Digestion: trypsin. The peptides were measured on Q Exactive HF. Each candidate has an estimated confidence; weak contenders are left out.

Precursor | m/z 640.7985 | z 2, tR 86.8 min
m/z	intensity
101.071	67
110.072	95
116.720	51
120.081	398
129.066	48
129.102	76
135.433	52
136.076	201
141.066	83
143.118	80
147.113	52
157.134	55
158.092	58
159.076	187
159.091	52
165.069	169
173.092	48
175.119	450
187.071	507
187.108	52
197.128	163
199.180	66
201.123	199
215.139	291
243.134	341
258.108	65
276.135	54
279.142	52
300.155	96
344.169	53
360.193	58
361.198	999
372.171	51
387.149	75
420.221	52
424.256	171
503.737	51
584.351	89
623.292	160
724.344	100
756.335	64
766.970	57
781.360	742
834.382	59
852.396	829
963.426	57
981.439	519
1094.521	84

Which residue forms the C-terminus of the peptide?
Residue: arginine (R).

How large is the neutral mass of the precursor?
The expression (m/z − 1.00728) × 2 evaluates to 1279.582 Da.

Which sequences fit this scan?
GEIEAGTFDWR [0.99]

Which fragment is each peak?
361.198 (y2), 852.396 (y7), 781.360 (y6), 981.439 (y8), 187.071 (b2), 175.119 (y1), 120.081 (F immonium), 243.134 (internal EI), 215.139 (internal EI-28), 159.076 (a2), 623.292 (y4), 724.344 (y5), 300.155 (b3), 1094.521 (y9), 101.071 (internal AG-28), 258.108 (internal EAG), 834.382 (y7-18), 158.092 (y1-17), 963.426 (y8-18), 344.169 (y2-17), 159.091 (W immonium), 129.066 (internal AG)

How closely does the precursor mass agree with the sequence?
The error is -0.7 ppm, given a calculated m/z of 640.7989.

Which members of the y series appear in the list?
y1, y2, y4, y5, y6, y7, y8 and y9.

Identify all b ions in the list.
b2 and b3.